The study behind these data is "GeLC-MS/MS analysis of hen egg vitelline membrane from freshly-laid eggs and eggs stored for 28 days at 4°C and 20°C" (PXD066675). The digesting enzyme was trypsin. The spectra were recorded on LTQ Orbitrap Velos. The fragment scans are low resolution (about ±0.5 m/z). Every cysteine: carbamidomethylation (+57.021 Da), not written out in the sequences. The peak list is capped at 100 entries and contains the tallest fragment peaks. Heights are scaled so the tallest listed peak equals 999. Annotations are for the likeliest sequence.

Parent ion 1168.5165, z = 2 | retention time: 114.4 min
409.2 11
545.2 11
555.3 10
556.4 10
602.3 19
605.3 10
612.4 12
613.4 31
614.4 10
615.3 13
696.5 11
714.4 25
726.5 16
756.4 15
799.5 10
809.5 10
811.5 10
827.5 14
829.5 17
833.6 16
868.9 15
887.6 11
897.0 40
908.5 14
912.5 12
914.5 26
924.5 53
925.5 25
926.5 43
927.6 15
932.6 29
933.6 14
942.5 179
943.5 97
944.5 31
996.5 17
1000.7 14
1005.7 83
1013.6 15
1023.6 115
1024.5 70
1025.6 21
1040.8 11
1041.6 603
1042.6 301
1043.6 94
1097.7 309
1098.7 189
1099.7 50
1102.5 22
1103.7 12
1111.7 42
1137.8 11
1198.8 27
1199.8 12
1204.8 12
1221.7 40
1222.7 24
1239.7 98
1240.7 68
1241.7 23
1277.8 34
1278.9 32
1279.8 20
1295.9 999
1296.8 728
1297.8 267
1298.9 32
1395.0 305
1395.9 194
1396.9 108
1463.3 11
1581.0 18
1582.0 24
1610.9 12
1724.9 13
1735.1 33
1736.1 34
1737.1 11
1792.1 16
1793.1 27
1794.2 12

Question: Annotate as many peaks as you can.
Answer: 613.4 = y5+, 614.4 = y5+ iso1, 914.5 = a9+, 924.5 = b9-H2O+, 925.5 = b9-H2O+ iso1, 926.5 = y8-NH3+, 927.6 = y8-NH3+ iso1, 942.5 = b9+, 1000.7 = y9+, 1023.6 = b10-H2O+, 1041.6 = b10+, 1042.6 = b10+ iso1, 1097.7 = y10+, 1098.7 = y10+ iso1, 1198.8 = y11+, 1199.8 = y11+ iso1, 1221.7 = b12-H2O+, 1239.7 = b12+, 1240.7 = b12+ iso1, 1277.8 = y12-H2O+, 1278.9 = y12-H2O+ iso1, 1295.9 = y12+, 1296.8 = y12+ iso1, 1395.0 = y13+, 1395.9 = y13+ iso1, 1735.1 = y16+, 1736.1 = y16+ iso1

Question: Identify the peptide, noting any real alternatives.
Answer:
1) DPDGCGPGWVPTPGGCLGFFSR [firm, 99%]